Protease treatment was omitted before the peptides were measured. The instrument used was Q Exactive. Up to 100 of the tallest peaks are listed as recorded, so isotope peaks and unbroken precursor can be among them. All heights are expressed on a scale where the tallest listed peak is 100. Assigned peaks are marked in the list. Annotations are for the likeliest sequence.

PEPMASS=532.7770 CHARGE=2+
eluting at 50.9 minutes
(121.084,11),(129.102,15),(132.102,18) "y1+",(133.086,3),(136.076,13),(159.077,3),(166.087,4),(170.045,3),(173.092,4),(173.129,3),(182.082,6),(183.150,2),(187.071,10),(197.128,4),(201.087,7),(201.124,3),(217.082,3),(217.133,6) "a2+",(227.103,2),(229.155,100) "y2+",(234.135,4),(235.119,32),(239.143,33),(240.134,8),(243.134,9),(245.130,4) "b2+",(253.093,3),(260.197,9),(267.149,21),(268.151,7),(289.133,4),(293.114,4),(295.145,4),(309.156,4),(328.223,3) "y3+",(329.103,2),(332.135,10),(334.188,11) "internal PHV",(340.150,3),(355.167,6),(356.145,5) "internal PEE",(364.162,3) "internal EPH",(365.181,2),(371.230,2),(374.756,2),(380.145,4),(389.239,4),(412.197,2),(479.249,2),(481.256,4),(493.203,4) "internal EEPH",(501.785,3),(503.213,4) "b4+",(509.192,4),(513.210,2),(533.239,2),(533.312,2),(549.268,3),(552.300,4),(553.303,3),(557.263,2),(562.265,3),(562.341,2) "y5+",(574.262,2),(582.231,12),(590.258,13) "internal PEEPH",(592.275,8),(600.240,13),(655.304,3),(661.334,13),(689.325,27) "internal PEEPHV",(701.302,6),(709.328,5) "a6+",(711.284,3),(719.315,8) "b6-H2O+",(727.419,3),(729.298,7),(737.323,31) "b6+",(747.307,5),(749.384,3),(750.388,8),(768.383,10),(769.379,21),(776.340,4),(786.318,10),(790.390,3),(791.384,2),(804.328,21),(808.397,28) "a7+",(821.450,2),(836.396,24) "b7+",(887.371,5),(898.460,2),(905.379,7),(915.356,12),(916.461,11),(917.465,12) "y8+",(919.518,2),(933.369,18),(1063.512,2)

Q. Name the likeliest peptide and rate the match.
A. FPEEPHVPL
How sure: firm, 99%

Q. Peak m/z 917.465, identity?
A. m/z 917.465 represents y8+, namely the last 8 residues (PEEPHVPL), charge 1+.

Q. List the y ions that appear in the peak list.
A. y1, y2, y3, y5 and y8.

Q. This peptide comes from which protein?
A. 5'(3')-deoxyribonucleotidase, cytosolic type (NT5C, Q8TCD5), residues 30 to 38.

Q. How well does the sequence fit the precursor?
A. The mass error is +5.3 ppm, as the calculated m/z is 532.7742.